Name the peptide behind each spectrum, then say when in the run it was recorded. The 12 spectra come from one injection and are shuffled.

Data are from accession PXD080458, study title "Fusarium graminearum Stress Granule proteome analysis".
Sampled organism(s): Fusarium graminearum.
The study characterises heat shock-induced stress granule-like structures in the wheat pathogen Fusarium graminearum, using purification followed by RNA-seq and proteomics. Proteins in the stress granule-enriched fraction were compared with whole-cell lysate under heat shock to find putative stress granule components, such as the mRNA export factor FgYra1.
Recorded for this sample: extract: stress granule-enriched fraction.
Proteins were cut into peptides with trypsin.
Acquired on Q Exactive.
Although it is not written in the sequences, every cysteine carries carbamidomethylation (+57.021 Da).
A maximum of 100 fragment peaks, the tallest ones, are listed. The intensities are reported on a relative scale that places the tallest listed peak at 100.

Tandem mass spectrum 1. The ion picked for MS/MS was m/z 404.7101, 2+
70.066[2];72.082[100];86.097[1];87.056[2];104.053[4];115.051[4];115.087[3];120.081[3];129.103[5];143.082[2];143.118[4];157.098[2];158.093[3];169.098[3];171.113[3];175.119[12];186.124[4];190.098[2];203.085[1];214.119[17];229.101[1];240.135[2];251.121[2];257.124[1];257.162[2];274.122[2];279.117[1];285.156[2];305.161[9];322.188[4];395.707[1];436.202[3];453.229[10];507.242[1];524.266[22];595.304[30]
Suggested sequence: GGVAAMFR, probability 0.99
What each peak is: {"72.082": "imm(V)", "87.056": "a2+", "104.053": "imm(M)", "115.051": "b2+", "115.087": "AA-CO internal", "120.081": "imm(F)", "129.103": "GV-CO internal", "143.082": "AA internal", "143.118": "VA-CO internal", "157.098": "GV internal", "158.093": "y1-NH3+", "171.113": "VA internal", "175.119": "y1+", "186.124": "a3+", "203.085": "AM internal", "214.119": "b3+", "251.121": "MF-CO internal", "257.162": "a4+", "274.122": "AAM internal", "279.117": "MF internal", "285.156": "b4+", "305.161": "y2-NH3+", "322.188": "y2+", "395.707": "precursor-H2O++", "436.202": "y3-NH3+", "453.229": "y3+", "507.242": "y4-NH3+", "524.266": "y4+", "595.304": "y5+"}
RT (min): 35.5

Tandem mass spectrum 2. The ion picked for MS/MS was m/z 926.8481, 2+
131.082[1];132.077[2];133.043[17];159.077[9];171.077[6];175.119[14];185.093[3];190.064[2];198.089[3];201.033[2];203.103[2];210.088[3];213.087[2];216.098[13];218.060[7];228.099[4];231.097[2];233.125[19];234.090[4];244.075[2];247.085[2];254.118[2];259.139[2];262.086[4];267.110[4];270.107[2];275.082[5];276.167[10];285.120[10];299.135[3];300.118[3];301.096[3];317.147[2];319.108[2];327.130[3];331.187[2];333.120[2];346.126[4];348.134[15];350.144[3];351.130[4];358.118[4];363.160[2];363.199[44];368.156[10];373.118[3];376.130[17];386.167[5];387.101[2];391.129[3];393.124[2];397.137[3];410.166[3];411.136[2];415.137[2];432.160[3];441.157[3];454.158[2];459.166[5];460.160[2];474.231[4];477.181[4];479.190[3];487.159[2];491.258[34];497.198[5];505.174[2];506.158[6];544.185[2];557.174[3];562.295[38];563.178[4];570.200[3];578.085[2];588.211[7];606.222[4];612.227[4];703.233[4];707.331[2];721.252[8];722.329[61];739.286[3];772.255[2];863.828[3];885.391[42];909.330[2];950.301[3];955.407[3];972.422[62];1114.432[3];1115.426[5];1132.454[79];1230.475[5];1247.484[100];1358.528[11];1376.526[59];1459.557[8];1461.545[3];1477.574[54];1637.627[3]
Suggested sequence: TGGCTEDCSYCAQSTR, probability 0.99
What each peak is: {"131.082": "a2+", "133.043": "imm(C(cam))", "159.077": "b2+", "175.119": "y1+", "190.064": "GC-CO internal", "198.089": "b3-H2O+", "203.103": "TE-CO internal", "213.087": "TE-H2O internal", "216.098": "b3+", "218.060": "GC internal", "231.097": "TE internal", "234.090": "CT-CO internal", "244.075": "CT-H2O internal", "259.139": "y2-NH3+", "262.086": "CT internal", "275.082": "GGC internal", "276.167": "y2+", "299.135": "QST-H2O internal", "301.096": "GCT-H2O internal", "317.147": "QST internal", "319.108": "GCT internal", "346.126": "TED internal", "348.134": "a4+", "358.118": "b4-H2O+", "363.199": "y3+", "373.118": "CTE-H2O internal", "376.130": "b4+", "391.129": "CTE internal", "393.124": "CSY-H2O internal", "411.136": "CSY internal", "459.166": "b5-H2O+", "474.231": "y4-NH3+", "477.181": "b5+", "491.258": "y4+", "506.158": "CTED internal", "562.295": "y5+", "588.211": "b6-H2O+", "606.222": "b6+", "703.233": "b7-H2O+", "721.252": "b7+", "722.329": "y6+", "739.286": "y12++", "885.391": "y7+", "950.301": "b9-H2O+", "955.407": "y8-NH3+", "972.422": "y8+", "1115.426": "y9-NH3+", "1132.454": "y9+", "1247.484": "y10+", "1358.528": "y11-H2O+", "1376.526": "y11+", "1459.557": "y12-H2O+", "1477.574": "y12+"}
RT (min): 15.9

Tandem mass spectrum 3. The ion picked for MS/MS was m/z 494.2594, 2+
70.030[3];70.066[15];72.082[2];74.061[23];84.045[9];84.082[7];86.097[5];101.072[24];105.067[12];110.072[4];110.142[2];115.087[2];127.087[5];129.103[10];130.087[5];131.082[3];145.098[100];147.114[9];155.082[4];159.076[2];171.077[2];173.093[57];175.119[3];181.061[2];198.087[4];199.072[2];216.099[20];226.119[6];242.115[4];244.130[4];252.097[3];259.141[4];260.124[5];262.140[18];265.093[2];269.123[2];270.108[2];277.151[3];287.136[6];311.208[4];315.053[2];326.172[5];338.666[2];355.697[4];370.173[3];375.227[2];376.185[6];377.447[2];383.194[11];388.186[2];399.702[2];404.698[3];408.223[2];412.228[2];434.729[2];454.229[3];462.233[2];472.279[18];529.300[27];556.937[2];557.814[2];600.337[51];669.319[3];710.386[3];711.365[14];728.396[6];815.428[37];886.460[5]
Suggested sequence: TASQAGPLDK, probability 0.99
What each peak is: {"70.066": "imm(P)", "74.061": "a1+", "84.045": "imm(Q-NH3)", "84.082": "imm(K-NH3)", "86.097": "imm(L/I)", "101.072": "imm(Q)", "129.103": "y1-H2O+", "130.087": "y1-NH3+", "131.082": "AS-CO internal", "145.098": "a2+", "147.114": "y1+", "155.082": "b2-H2O+", "159.076": "AS internal", "173.093": "b2+", "198.087": "SQ-H2O internal", "216.099": "SQ internal", "226.119": "AGP internal", "242.115": "b3-H2O+", "244.130": "y2-H2O+", "260.124": "b3+", "262.140": "y2+", "269.123": "ASQ-H2O internal", "287.136": "ASQ internal", "326.172": "PLD internal", "355.697": "y7-H2O++", "370.173": "b4-H2O+", "375.227": "y3+", "383.194": "GPLD internal", "388.186": "b4+", "399.702": "y8-NH3++", "434.729": "y9-H2O++", "472.279": "y4+", "529.300": "y5+", "600.337": "y6+", "710.386": "y7-H2O+", "711.365": "y7-NH3+", "728.396": "y7+", "815.428": "y8+", "886.460": "y9+"}
RT (min): 16.1

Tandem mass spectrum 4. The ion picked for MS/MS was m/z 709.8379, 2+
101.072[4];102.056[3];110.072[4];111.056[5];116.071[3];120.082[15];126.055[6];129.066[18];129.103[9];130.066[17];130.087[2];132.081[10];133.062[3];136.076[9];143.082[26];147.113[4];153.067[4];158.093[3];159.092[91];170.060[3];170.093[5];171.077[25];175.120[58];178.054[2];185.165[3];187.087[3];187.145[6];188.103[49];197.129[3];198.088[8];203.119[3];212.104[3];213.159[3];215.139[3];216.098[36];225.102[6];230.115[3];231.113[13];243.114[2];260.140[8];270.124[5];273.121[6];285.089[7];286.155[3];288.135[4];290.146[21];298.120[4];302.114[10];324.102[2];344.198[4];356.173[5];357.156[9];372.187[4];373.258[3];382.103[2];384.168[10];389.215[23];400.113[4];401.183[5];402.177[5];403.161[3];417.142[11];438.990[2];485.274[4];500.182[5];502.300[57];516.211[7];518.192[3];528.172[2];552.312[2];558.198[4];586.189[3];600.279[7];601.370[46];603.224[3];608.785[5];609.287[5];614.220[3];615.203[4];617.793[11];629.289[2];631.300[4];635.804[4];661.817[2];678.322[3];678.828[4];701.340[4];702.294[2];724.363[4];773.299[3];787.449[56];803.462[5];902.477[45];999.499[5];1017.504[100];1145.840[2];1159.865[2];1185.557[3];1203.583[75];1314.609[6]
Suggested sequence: NTWDDWVLVDR, probability 0.99
What each peak is: {"158.093": "y1-NH3+", "159.092": "imm(W)", "175.120": "y1+", "185.165": "VL-CO internal", "188.103": "a2+", "198.088": "b2-H2O+", "213.159": "VL internal", "216.098": "b2+", "260.140": "TW-CO internal", "270.124": "TW-H2O internal", "273.121": "y2-NH3+", "286.155": "WV internal", "288.135": "TW internal", "290.146": "y2+", "302.114": "WD internal", "372.187": "y3-NH3+", "384.168": "b3-H2O+", "389.215": "y3+", "401.183": "DWV internal", "402.177": "b3+", "403.161": "TWD internal", "417.142": "WDD internal", "485.274": "y4-NH3+", "500.182": "b4-NH3+", "502.300": "y4+", "516.211": "DDWV internal", "518.192": "TWDD internal", "601.370": "y5+", "603.224": "WDDW internal", "614.220": "b5-H2O+", "615.203": "b5-NH3+", "787.449": "y6+", "902.477": "y7+", "999.499": "y8-H2O+", "1017.504": "y8+", "1203.583": "y9+"}
RT (min): 55.8

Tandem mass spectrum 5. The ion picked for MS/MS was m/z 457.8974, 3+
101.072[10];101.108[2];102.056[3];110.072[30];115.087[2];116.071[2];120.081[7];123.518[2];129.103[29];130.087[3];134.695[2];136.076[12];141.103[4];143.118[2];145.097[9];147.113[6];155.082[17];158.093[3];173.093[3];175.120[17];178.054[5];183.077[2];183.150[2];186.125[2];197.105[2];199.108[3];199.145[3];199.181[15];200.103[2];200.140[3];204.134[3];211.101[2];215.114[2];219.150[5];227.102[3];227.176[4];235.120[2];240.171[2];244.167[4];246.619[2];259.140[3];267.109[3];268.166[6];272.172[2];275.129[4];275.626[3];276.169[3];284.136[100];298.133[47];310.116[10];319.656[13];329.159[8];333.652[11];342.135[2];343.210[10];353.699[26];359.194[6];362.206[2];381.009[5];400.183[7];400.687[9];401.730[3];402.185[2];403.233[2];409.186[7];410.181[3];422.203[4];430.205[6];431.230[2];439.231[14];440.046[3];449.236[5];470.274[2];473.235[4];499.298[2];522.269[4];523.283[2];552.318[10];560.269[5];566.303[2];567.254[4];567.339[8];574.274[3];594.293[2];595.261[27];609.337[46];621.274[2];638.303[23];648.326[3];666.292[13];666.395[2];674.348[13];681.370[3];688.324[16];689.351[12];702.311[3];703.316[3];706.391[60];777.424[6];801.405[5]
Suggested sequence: GRDEHAPGIYTR, probability 0.99
What each peak is: {"102.056": "imm(E)", "110.072": "imm(H)", "136.076": "imm(Y)", "155.082": "PG internal", "158.093": "y1-NH3+", "175.120": "y1+", "197.105": "b2-NH3+", "259.140": "y2-NH3+", "267.109": "EH internal", "268.166": "PGI internal", "276.169": "y2+", "298.133": "b5++", "329.159": "b3+", "333.652": "b6++", "353.699": "y6++", "422.203": "y3-NH3+", "431.230": "PGIY internal", "439.231": "y3+", "449.236": "y8-NH3++", "522.269": "y9++", "552.318": "y4+", "595.261": "b5+", "609.337": "y5+", "638.303": "a6+", "666.292": "b6+", "706.391": "y6+", "777.424": "y7+"}
RT (min): 17.0

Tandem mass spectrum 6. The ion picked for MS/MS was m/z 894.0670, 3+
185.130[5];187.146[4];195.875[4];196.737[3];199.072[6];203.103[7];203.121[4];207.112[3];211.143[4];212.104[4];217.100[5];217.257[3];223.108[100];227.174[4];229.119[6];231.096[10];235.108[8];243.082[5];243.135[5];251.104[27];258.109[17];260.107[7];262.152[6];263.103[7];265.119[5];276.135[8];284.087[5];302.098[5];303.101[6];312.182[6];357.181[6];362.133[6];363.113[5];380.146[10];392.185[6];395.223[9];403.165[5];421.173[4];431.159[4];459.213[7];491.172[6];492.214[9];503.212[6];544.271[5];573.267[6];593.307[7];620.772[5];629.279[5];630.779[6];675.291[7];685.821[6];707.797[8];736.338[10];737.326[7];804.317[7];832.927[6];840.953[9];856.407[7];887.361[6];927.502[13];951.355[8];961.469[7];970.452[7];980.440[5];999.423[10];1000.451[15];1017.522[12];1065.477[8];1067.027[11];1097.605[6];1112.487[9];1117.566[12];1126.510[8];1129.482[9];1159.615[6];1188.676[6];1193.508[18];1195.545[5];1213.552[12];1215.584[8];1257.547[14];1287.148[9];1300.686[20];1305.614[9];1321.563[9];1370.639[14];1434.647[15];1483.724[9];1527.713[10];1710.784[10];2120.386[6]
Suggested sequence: SYESFQEVYLIQELM(ox)ETDM(ox)HR, probability 0.99
What each peak is: {"223.108": "a2+", "251.104": "b2+", "312.182": "y2+", "357.181": "QEV internal", "362.133": "b3-H2O+", "380.146": "b3+", "392.185": "EVY internal", "459.213": "y3+", "492.214": "ESFQ internal", "675.291": "y5+", "804.317": "y6+", "951.355": "y7+", "1000.451": "y8-CH4SO+", "1193.508": "y9+", "1321.563": "y10+", "1370.639": "y11-CH4SO+", "1434.647": "y11+", "1483.724": "y12-CH4SO+", "1710.784": "y13+"}
RT (min): 57.3

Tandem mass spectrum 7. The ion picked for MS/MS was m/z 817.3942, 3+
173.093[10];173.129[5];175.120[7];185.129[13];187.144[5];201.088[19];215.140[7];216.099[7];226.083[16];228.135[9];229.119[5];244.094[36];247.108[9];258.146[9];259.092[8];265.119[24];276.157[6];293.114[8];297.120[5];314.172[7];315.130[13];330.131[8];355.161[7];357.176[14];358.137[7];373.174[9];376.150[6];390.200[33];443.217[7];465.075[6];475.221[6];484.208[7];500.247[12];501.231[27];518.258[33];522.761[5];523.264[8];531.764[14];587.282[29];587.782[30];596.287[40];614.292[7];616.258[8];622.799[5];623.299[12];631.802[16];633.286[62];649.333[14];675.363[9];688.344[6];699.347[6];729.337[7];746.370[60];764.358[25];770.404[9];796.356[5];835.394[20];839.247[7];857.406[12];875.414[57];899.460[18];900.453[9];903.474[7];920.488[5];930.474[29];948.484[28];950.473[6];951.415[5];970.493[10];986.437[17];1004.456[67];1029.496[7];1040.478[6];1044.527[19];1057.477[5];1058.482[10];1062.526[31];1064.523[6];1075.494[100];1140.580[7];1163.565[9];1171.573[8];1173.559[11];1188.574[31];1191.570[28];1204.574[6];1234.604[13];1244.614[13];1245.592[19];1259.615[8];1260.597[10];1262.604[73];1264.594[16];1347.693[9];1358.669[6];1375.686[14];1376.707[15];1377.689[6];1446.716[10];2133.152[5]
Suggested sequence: EYTVRDALNEALAEELDQNEK, probability 0.99
What each peak is: {"173.093": "EA-CO internal", "185.129": "AL internal", "201.088": "EA internal", "216.099": "NE-CO internal", "226.083": "NE-H2O internal", "228.135": "LN internal", "229.119": "LD internal", "244.094": "NE internal", "258.146": "y2-H2O+", "259.092": "EE internal", "265.119": "a2+", "276.157": "y2+", "293.114": "b2+", "297.120": "NEA-H2O internal", "314.172": "EAL internal", "315.130": "NEA internal", "330.131": "AEE internal", "357.176": "LNE internal", "358.137": "DQN internal", "373.174": "y3-NH3+", "376.150": "b3-H2O+", "390.200": "y3+", "443.217": "LAEE internal", "475.221": "b4-H2O+", "500.247": "y4-H2O+", "501.231": "y4-NH3+", "518.258": "y4+", "522.761": "b9-H2O++", "531.764": "b9++", "587.282": "b10-H2O++", "587.782": "b10-H2O++ 13C", "596.287": "b10++", "616.258": "y5-NH3+", "622.799": "b11-H2O++", "623.299": "b11-NH3++", "631.802": "b11++", "633.286": "y5+", "649.333": "b5+", "688.344": "b12++", "729.337": "y6-NH3+", "746.370": "y6+", "764.358": "b6+", "835.394": "b7+", "857.406": "y7-H2O+", "875.414": "y7+", "900.453": "b16-H2O++", "920.488": "a8+", "930.474": "b8-H2O+", "948.484": "b8+", "986.437": "y8-H2O+", "1004.456": "y8+", "1057.477": "y9-H2O+", "1062.526": "b9+", "1075.494": "y9+", "1163.565": "a10+", "1173.559": "b10-H2O+", "1188.574": "y10+", "1191.570": "b10+", "1234.604": "a11+", "1259.615": "y11+", "1262.604": "b11+", "1347.693": "a12+", "1358.669": "b12-NH3+", "1375.686": "b12+", "1446.716": "b13+"}
RT (min): 48.8

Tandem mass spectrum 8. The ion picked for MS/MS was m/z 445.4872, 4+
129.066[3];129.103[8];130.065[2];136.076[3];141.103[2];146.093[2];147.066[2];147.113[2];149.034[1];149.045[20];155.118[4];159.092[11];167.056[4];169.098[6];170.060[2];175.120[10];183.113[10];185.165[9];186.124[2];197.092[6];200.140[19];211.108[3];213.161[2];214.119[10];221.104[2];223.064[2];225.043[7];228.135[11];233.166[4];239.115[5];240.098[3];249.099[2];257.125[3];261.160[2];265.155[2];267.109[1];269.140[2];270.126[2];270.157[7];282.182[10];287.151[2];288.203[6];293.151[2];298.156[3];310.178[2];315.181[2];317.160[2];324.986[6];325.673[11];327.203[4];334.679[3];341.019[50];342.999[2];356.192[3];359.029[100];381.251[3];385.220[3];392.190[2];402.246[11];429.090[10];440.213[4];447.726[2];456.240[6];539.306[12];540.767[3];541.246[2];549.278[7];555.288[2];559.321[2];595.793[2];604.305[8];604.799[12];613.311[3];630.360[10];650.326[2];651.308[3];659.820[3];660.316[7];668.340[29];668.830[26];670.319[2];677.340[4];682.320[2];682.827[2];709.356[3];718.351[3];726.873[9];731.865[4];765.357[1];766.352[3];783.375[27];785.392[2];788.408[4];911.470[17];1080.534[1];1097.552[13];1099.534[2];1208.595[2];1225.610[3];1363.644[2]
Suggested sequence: VNLVQQWKDEHNLR, probability 0.99
What each peak is: {"159.092": "imm(W)", "175.120": "y1+", "185.165": "LV-CO internal", "186.124": "a2+", "197.092": "b2-NH3+", "200.140": "NL-CO internal", "213.161": "LV internal", "214.119": "b2+", "228.135": "NL internal", "239.115": "EH-CO internal", "249.099": "EH-H2O internal", "257.125": "QQ internal", "267.109": "EH internal", "270.157": "y4++", "288.203": "y2+", "310.178": "b3-NH3+", "315.181": "WK internal", "325.673": "y5-H2O++", "327.203": "b3+", "334.679": "y5++", "356.192": "VQQ internal", "385.220": "y3-NH3+", "392.190": "y6++", "402.246": "y3+", "447.726": "y7-NH3++", "456.240": "y7++", "539.306": "y4+", "540.767": "y8-NH3++", "549.278": "y8++", "604.305": "y9-H2O++", "604.799": "y9-NH3++", "613.311": "y9++", "668.830": "y10-NH3++", "677.340": "y10++", "726.873": "y11++", "766.352": "y6-NH3+", "783.375": "y6+", "911.470": "y7+", "1080.534": "y8-NH3+", "1097.552": "y8+", "1225.610": "y9+"}
RT (min): 37.1

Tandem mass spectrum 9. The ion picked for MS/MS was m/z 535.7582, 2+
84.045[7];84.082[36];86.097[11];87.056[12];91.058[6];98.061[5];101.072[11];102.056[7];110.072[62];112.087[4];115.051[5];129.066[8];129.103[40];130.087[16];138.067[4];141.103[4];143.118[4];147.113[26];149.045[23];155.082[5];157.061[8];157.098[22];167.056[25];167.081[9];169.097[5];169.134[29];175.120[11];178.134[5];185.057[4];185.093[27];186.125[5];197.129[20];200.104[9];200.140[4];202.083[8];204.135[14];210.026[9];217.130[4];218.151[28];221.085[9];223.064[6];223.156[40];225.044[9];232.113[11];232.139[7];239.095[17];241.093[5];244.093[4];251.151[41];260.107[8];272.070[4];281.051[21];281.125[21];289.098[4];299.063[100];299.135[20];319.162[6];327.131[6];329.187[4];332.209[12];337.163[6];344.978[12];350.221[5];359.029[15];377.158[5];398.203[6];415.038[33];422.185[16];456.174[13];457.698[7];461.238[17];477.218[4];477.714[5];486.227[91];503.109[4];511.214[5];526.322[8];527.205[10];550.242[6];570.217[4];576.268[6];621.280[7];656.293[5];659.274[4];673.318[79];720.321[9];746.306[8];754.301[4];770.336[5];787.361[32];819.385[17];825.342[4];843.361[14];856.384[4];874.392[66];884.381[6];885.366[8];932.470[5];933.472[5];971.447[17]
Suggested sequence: VPSNPDNEAK, probability 0.99
What each peak is: {"84.045": "imm(E-H2O)", "84.082": "imm(K-NH3)", "87.056": "imm(N)", "102.056": "imm(E)", "129.103": "y1-H2O+", "130.087": "y1-NH3+", "147.113": "y1+", "169.134": "a2+", "197.129": "b2+", "200.140": "y2-H2O+", "218.151": "y2+", "281.125": "PSN-H2O internal", "299.135": "PSN internal", "327.131": "NPD internal", "337.163": "y6++", "398.203": "b4+", "456.174": "PDNE internal", "461.238": "y4+", "477.218": "y9-H2O++", "477.714": "y9-NH3++", "486.227": "y9++", "511.214": "PSNPD internal", "576.268": "y5+", "656.293": "y6-NH3+", "673.318": "y6+", "770.336": "y7-NH3+", "787.361": "y7+", "856.384": "y8-H2O+", "874.392": "y8+", "971.447": "y9+"}
RT (min): 11.9

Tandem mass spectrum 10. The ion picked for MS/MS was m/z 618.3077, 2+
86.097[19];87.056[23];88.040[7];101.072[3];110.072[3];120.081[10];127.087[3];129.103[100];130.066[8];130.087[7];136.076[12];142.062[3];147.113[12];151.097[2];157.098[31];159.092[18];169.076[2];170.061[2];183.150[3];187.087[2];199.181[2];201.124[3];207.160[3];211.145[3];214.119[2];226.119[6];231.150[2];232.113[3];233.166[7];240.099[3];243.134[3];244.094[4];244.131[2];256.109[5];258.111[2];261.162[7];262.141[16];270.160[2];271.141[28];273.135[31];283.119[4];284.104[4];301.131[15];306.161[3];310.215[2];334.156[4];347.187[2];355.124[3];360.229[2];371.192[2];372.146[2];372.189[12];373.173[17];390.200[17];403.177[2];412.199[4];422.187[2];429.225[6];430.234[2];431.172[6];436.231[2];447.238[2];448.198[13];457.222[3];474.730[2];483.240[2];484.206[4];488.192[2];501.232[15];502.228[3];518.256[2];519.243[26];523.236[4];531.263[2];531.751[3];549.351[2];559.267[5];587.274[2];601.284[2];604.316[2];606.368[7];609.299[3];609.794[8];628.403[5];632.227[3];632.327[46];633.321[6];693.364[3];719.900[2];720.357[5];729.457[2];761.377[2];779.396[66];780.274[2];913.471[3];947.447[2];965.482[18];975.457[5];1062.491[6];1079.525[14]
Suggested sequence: GVNWFLEQDK, probability 0.99
What each peak is: {"86.097": "imm(L/I)", "87.056": "imm(N)", "88.040": "imm(D)", "101.072": "imm(Q)", "120.081": "imm(F)", "129.103": "a2+", "130.087": "y1-NH3+", "147.113": "y1+", "157.098": "b2+", "159.092": "imm(W)", "214.119": "VN internal", "233.166": "FL-CO internal", "240.099": "EQ-H2O internal", "243.134": "LE internal", "244.094": "QD internal", "244.131": "y2-H2O+", "258.111": "EQ internal", "261.162": "FL internal", "262.141": "y2+", "271.141": "b3+", "273.135": "NW-CO internal", "301.131": "NW internal", "306.161": "WF-CO internal", "334.156": "WF internal", "371.192": "LEQ internal", "372.189": "y3-H2O+", "373.173": "y3-NH3+", "390.200": "y3+", "429.225": "a4+", "447.238": "WFL internal", "448.198": "NWF internal", "457.222": "b4+", "474.730": "y7-NH3++", "483.240": "y7++", "501.232": "y4-H2O+", "519.243": "y4+", "531.263": "y8-H2O++", "531.751": "y8-NH3++", "609.299": "precursor-H2O++", "609.794": "precursor-NH3++", "632.327": "y5+", "779.396": "y6+", "965.482": "y7+", "1062.491": "y8-NH3+", "1079.525": "y8+"}
RT (min): 48.0

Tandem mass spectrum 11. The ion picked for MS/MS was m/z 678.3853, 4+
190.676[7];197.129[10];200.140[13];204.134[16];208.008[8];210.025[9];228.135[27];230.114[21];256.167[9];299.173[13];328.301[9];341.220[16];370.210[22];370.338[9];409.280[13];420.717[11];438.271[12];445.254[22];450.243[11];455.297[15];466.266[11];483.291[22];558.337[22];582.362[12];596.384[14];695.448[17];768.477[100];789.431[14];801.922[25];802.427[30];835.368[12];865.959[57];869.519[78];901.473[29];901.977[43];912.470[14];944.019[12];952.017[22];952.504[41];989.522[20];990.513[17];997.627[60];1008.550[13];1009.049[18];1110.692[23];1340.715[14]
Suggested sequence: AALNIIVLTAGAFDDDIKTPLIQAAR, probability 0.99
What each peak is: {"200.140": "LN-CO internal", "228.135": "LN internal", "230.114": "TAG internal", "256.167": "b3+", "299.173": "ALN internal", "341.220": "LNI internal", "370.210": "b4+", "445.254": "y4+", "455.297": "a5+", "466.266": "b5-NH3+", "483.291": "b5+", "558.337": "y5+", "596.384": "b6+", "695.448": "b7+", "768.477": "y7+", "801.922": "y14++", "802.427": "y14++ 13C", "865.959": "y16++", "869.519": "y8+", "901.473": "y17++", "901.977": "y17++ 13C", "952.017": "y18++", "997.627": "y9+", "1008.550": "y19++", "1009.049": "y19++ 13C", "1110.692": "y10+"}
RT (min): 72.9

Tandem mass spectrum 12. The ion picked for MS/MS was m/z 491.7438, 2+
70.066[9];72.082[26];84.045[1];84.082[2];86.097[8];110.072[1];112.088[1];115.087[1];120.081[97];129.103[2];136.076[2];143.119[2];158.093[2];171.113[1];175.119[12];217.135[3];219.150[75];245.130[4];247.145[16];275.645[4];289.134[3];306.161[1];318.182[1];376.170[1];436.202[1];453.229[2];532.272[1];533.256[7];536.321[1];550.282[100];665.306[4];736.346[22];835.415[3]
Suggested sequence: FVADPFMR, probability 0.99
What each peak is: {"70.066": "imm(P)", "72.082": "imm(V)", "112.088": "imm(R-NH3)", "120.081": "imm(F)", "143.119": "VA-CO internal", "158.093": "y1-NH3+", "171.113": "VA internal", "175.119": "y1+", "217.135": "PF-CO internal", "219.150": "a2+", "245.130": "PF internal", "247.145": "b2+", "275.645": "y4++", "289.134": "y2-NH3+", "306.161": "y2+", "318.182": "b3+", "376.170": "PFM internal", "436.202": "y3-NH3+", "453.229": "y3+", "532.272": "y4-H2O+", "533.256": "y4-NH3+", "550.282": "y4+", "665.306": "y5+", "736.346": "y6+", "835.415": "y7+"}
RT (min): 45.5